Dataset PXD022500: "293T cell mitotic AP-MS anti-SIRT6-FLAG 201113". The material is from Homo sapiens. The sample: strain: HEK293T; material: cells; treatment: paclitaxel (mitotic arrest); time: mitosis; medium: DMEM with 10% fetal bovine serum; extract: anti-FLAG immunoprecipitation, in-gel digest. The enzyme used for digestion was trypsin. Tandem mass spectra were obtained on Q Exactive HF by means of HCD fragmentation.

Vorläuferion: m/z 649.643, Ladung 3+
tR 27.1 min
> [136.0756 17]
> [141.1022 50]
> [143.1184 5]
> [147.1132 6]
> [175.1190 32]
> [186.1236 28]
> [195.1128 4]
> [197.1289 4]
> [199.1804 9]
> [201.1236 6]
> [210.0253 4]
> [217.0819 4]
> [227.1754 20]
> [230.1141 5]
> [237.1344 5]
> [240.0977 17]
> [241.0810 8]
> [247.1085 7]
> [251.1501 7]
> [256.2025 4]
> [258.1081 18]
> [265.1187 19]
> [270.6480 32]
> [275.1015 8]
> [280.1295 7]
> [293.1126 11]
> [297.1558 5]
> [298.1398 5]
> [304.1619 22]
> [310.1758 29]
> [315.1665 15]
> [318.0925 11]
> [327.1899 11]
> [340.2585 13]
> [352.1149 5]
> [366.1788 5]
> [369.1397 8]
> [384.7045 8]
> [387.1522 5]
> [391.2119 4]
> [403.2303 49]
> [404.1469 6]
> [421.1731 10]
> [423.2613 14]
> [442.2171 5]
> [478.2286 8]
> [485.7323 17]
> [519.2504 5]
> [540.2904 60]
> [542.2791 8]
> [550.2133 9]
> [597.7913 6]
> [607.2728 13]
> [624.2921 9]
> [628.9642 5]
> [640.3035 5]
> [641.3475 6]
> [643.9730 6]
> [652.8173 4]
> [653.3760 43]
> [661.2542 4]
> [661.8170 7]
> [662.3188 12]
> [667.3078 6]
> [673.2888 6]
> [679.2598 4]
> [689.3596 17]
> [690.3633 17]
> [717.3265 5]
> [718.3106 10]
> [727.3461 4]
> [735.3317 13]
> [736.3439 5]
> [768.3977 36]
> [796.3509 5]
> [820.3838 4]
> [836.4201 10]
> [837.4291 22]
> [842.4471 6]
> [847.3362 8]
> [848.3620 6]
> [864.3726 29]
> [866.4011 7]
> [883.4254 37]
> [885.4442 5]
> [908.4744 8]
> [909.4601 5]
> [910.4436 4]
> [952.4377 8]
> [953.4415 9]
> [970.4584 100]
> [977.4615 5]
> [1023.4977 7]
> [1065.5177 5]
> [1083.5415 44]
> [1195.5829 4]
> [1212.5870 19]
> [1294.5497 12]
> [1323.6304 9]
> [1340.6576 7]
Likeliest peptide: [Carbamidomethyl]-KEYEQELSDDLHVER (0.80); or K[Carbamidomethyl]EYEQELSDDLHVER (0.05)
These differ only in where the modification sits.
Protein match: Large ribosomal subunit protein mL55 (MRPL55, Q7Z7F7); Species: Homo sapiens; Observed mass: 1945.907 Da
Matched peaks (best match): y(8) at 970.4584, y(4) at 540.2904, y(3) at 403.2303, y(9) at 1083.5415, y(5) at 653.3760, y(7) at 883.4254, y(6) at 768.3977, y(1) at 175.1190, y(4)^2+ at 270.6480, b(6) at 864.3726, b(1) at 186.1236, y(2) at 304.1619, y(10) at 1212.5870, internal EY-CO at 265.1187, internal EQ at 258.1081, imm(Y) at 136.0756, y(8)^2+ at 485.7323, internal EQ-H2O at 240.0977, b(2) at 315.1665, b(4) at 607.2728, b(5) at 735.3317, y(11)-NH3^2+ at 662.3188, b(10) at 1294.5497, y(5)^2+ at 327.1899, internal EY at 293.1126, internal SDD at 318.0925, b(5)-NH3 at 718.3106, internal YEQ at 421.1731, y(11)-NH3 at 1323.6304, internal EYEQ at 550.2133, y(8)-NH3 at 953.4415, y(6)^2+ at 384.7045, internal EQE-H2O at 369.1397, internal EY-H2O at 275.1015, y(9)^2+ at 542.2791, b(3) at 478.2286, y(11) at 1340.6576, y(11)-H2O^2+ at 661.8170, internal LH at 251.1501, y(7)-NH3 at 866.4011, y(10)-H2O^2+ at 597.7913, internal LS at 201.1236, parent-NH3^3+ at 643.9730, b(5)-H2O at 717.3265, internal EQE at 387.1522, y(7)^2+ at 442.2171, b(2)-H2O at 297.1558, b(2)-NH3 at 298.1398, internal EQ-CO at 230.1141, b(7) at 977.4615, internal HV at 237.1344, internal DLH at 366.1788